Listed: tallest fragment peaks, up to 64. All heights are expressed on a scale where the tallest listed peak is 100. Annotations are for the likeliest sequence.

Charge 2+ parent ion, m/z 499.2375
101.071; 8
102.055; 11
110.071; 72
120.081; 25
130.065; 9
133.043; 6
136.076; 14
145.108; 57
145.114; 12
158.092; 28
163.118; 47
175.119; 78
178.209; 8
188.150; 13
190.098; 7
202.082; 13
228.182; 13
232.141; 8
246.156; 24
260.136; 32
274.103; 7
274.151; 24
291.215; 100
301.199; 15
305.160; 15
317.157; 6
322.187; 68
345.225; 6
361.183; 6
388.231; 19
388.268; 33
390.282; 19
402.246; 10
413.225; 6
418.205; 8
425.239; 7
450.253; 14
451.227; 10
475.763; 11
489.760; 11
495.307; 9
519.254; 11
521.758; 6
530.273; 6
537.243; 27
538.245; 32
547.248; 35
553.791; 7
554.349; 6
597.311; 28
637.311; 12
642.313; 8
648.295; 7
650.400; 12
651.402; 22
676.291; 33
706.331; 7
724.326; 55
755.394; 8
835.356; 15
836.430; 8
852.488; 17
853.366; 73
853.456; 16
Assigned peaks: imm(E) at 102.06; imm(F) at 120.08; whole tag at 145.11; y1-NH3+ at 158.09; y1+ at 175.12; a1+ at 246.16; int SGE at 274.10; b1+ at 274.15; y2-NH3+ at 305.16; y2+ at 322.19; b2+ at 361.18; b3+ at 418.21; y3+ at 451.23; a4+ at 519.25; b4+ at 547.25; a5+ at 648.30; b5+ at 676.29; y6+ at 724.33
Sequence: (itraq4)-ESGEEFR (prob. 99%)
PTMs: an iTRAQ 4-plex tag on the N-terminus | Elemental formula: C39[13C]3H64N11[15N]O16 | Theoretical neutral mass: 996.4634 Da | Precursor mass error: -3.0 ppm | Cleavages seen: 6 of 6 | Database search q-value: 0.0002 | Measured neutral mass: 996.460 Da | Residues the ladder does not order: none

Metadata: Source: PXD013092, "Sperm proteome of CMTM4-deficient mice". Sampled organism(s): Mus musculus. enzyme=trypsin. The mass spectrometer was Q Exactive.